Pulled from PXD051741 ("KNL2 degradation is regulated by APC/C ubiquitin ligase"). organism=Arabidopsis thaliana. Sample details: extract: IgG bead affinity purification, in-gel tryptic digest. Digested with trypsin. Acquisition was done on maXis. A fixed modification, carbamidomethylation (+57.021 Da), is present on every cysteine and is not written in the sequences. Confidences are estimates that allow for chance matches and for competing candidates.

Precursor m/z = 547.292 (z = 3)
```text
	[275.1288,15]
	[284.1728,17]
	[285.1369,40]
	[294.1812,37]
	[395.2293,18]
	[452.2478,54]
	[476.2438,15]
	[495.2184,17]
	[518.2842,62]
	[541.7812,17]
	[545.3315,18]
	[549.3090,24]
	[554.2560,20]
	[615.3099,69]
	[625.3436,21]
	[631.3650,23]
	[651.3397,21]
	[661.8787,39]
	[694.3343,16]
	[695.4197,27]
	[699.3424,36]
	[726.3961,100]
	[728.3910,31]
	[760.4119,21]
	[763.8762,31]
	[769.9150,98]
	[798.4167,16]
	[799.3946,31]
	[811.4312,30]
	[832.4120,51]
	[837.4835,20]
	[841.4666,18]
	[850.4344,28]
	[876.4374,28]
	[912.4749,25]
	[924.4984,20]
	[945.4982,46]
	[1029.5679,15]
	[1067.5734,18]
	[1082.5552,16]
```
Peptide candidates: {"TSEVRPELLYGTFK": 0.90}
Mods: none
Molecular formula: C75H118N18O23
Monoisotopic mass: 1638.8617 Da
Matched intensity: 43%
Cleavages seen: 10 of 13
Fragment ions: y2 (294.18), y3 (395.23), y4 (452.25), y5 (615.31), y11²⁺ (661.88), y12²⁺ (726.40), y6 (728.39), y13²⁺ (769.92), b7 (799.39), y7 (841.47), b8 (912.47), y9 (1067.57)
Another precursor seems to contribute: LSDELHLNEIDSVR (3+, m/z 547.28): y4 (476.24), y7 (832.41), y8 (945.50), y9 (1082.56)